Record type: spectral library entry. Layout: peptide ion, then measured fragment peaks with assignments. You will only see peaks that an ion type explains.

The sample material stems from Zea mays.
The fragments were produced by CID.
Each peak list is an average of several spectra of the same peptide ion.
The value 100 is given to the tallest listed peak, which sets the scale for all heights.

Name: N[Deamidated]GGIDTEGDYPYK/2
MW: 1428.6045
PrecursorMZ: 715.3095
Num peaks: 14
202.079 16 a(3)
230.072 13 b(3)
315.160 30 a(4)
343.155 17 b(4)
407.222 42 y(3)
458.180 22 b(5)
541.218 15 b(6)-H2O
570.285 29 y(4)
688.269 17 b(7)
706.294 24 p-H2O 2+
742.330 56 y(6)
871.369 46 y(7)
972.418 53 y(8)
1087.443 100 y(9)
Estimated confidence: 99%

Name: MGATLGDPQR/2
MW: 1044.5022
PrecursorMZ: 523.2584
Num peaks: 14
260.099 6 b(3)
343.132 13 b(4)-H2O
400.221 51 y(3)
456.221 11 b(5)-H2O
514.243 13 p-H2O 2+
515.250 17 y(4)
572.268 100 y(5)
573.281 13 y(5) isotope
574.275 9 y(5) 2nd isotope
685.353 71 y(6)
786.397 41 y(7)
839.413 7 y(8)-H2O
857.428 14 y(8)
914.454 70 y(9)
Estimated confidence: 99%

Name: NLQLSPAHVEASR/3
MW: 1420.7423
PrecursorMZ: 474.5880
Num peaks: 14
228.128 17 b(2)
229.117 10 internal VE
349.675 25 y(6) 2+
433.723 37 y(8) 2+
462.221 37 y(4)
477.236 18 y(9) 2+
477.732 12 y(9) 2+ isotope
561.288 84 y(5)
588.801 19 y(11)-H2O 2+
589.289 24 y(11)-NH3 2+
698.350 72 y(6)
769.381 69 y(7)
866.429 100 y(8)
953.464 50 y(9)
Estimated confidence: 99%

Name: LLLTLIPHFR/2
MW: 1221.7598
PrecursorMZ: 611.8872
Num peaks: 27
199.176 5 a(2)
227.171 7 b(2)
322.184 3 y(2)
340.254 6 b(3)
423.289 14 b(4)-H2O
442.213 3 y(3)-NH3
459.238 3 y(3)
489.787 3 y(8)-H2O 2+
498.798 4 y(8) 2+
526.389 4 a(5)
536.373 7 b(5)-H2O
537.368 3 b(5)-H2O isotope
539.262 14 y(4)-NH3
554.385 6 b(5)
556.290 100 y(4)
652.347 2 y(5)-NH3
667.471 3 b(6)
669.374 51 y(5)
765.426 2 y(6)-NH3
782.456 40 y(6)
865.496 2 y(7)-H2O
866.474 4 y(7)-NH3
883.503 74 y(7)
978.573 5 y(8)-H2O
979.562 2 y(8)-NH3
996.586 52 y(8)
1109.670 5 y(9)
Estimated confidence: 99%

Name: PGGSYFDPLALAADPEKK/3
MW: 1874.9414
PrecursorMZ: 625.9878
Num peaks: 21
355.193 13 internal PEK
462.192 7 b(5)
470.216 5 internal DPEK
501.297 42 y(4)
576.829 9 y(11) 2+
581.273 6 a(6)
609.258 13 b(6)
616.328 13 y(5)
687.356 42 y(6)
706.273 10 b(7)-H2O
707.288 5 b(7)-H2O isotope
724.283 100 b(7)
740.382 5 y(7)-H2O
758.394 55 y(7)
821.328 7 b(8)
871.478 37 y(8)
934.420 17 b(9)
942.516 40 y(9)
1005.452 21 b(10)
1055.604 6 y(10)
1152.654 5 y(11)
Estimated confidence: 99%

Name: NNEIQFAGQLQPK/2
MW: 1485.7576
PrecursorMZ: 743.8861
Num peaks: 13
244.166 22 y(2)
341.102 45 b(3)-NH3
358.128 63 b(3)
454.186 12 b(4)-NH3
670.381 69 y(6)
735.360 18 p-NH3 2+
741.413 77 y(7)
817.365 12 b(7)
871.437 28 y(8)-NH3
888.483 100 y(8)
999.518 18 y(9)-NH3
1016.540 82 y(9)
1129.614 36 y(10)
Estimated confidence: 99%